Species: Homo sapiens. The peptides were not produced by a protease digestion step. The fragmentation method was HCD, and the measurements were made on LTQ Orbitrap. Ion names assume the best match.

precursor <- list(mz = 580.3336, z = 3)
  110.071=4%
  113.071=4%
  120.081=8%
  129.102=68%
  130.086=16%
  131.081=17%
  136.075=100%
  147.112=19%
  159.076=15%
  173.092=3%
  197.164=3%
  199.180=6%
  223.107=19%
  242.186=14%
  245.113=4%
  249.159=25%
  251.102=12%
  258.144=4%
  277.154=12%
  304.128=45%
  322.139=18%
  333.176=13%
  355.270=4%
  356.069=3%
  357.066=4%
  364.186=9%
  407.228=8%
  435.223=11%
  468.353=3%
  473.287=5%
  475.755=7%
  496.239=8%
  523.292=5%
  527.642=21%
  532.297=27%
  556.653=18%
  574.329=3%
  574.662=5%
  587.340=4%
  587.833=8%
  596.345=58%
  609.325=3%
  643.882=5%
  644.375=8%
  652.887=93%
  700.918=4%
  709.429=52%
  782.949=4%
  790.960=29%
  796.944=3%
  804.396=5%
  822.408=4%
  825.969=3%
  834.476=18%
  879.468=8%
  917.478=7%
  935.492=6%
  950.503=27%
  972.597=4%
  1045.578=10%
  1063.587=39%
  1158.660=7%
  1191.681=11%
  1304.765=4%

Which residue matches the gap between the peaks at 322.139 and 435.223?
The interval measures 113.084 and matches leucine or isoleucine (L/I), residue mass 113.084.

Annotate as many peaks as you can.
147.112 (y1+ +K); 333.176 (y3+ +GE); 496.239 (y4+ +Y); 609.325 (y5+ +L); 879.468 (y7+ +NR); 950.503 (y8+ +A); 475.755 (y8++); 1063.587 (y9+ +L); 532.297 (y9++); 1191.681 (y10+ +K); 596.345 (y10++); 1304.765 (y11+ +L); 652.887 (y11++); 709.429 (y12++ +I); 473.287 (y12+++); 790.960 (y13++ +Y); 527.642 (y13+++); 834.476 (y14++ +S); 556.653 (y14+++); 159.076 (b2+ +AS); 322.139 (b3+ +Y); 435.223 (b4+ +I); 796.944 (b14++); 129.102 (y1-H2O+); 130.086 (y1-NH3+); 258.144 (y2-H2O+); 1045.578 (y9-H2O+); 523.292 (y9-H2O++); 587.340 (y10-H2O++); 587.833 (y10-NH3++); 643.882 (y11-H2O++); 644.375 (y11-NH3++); 700.918 (y12-NH3++); 825.969 (y14-NH3++); 304.128 (b3-H2O+); 131.081 (a2+); 407.228 (a4+); 574.329 (precursor-H2O+++); 574.662 (precursor-NH3+++); 223.107 (internal SY-CO); 242.186 (internal LK); 249.159 (internal YI-CO); 251.102 (internal SY); 277.154 (internal YI); 355.270 (internal ILK); 364.186 (internal SYI); 468.353 (internal ILKL); 136.075 (Imm-Y)

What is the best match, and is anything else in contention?
ASYILKLANRLYGEK
Estimated confidence: firm, 99%
Other possibilities: none